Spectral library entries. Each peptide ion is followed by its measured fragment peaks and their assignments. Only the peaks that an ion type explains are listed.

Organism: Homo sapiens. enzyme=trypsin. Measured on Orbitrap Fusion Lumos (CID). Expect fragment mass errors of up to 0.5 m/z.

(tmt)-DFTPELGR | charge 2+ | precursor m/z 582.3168
175.1 | 42 [y1]
215.1 | 36 [y2-NH3]
345.2 | 718 [y3 or b1]
464.2 | 39 [a2]
492.2 | 115 [b2]
554.3 | 26 [y5-NH3]
565.3 | 63 [a3]
571.3 | 144 [y5]
573.4 | 235 [precursor-H2O++]
575.3 | 31 [b3-H2O]
576.4 | 15 [b3-H2O M+1]
593.3 | 270 [b3]
819.4 | 1000 [y7]
820.5 | 34 [y7 M+1]
932.5 | 164 [b6]
989.4 | 128 [b7]
Confidence: 99%

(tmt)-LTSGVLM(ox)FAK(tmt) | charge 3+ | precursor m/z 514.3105
297.9 | 94 [y3++]
371.4 | 317 [y4++]
376.2 | 508 [y1]
377.2 | 122 [y1 M+1]
401.0 | 165 [b6++]
447.3 | 376 [y2]
474.5 | 1000 [b7++]
505.9 | 132 [y7++]
548.1 | 523 [b8++]
576.3 | 53 [y3-H2O]
583.7 | 541 [b9++]
594.3 | 277 [y3]
687.4 | 110 [b5]
741.3 | 45 [y4]
800.5 | 120 [b6]
947.6 | 50 [b7]
Confidence: 99%

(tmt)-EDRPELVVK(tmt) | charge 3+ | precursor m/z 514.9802
315.7 | 442 [b3++]
331.2 | 54 [a1]
364.1 | 48 [b4++]
376.2 | 547 [y1]
377.2 | 66 [y1 M+1]
428.8 | 735 [b5++]
474.2 | 494 [b2]
475.3 | 1000 [y2]
476.5 | 171 [y2 M+1]
485.3 | 225 [b6++]
509.0 | 391 [precursor-H2O+++]
535.4 | 751 [y7++]
574.4 | 552 [y3]
593.1 | 720 [y8++]
613.3 | 176 [b3-NH3]
630.3 | 103 [b3]
631.3 | 41 [b3 M+1]
687.5 | 463 [y4]
688.5 | 54 [y4 M+1]
839.4 | 308 [b5-NH3]
840.3 | 54 [b5-NH3 M+1]
913.5 | 341 [y6]
914.6 | 69 [y6 M+1]
952.4 | 182 [b6-NH3]
1167.6 | 43 [b8]
Confidence: 99%

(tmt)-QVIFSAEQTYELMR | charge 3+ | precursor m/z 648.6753
306.1 | 188 [y2]
419.2 | 253 [y3]
429.2 | 749 [a2]
502.8 | 297 [b7++]
548.3 | 417 [y4]
570.3 | 374 [b3]
608.3 | 473 [b9-H2O++]
614.4 | 261 [y10++]
617.2 | 1000 [b9++]
689.9 | 547 [b10-H2O++]
711.4 | 610 [y5]
717.5 | 325 [b4]
763.5 | 428 [b11++]
804.5 | 233 [b5]
812.3 | 461 [y6]
820.0 | 669 [b12++]
875.5 | 288 [b6]
885.4 | 428 [b13++]
940.5 | 202 [y7]
Confidence: 99%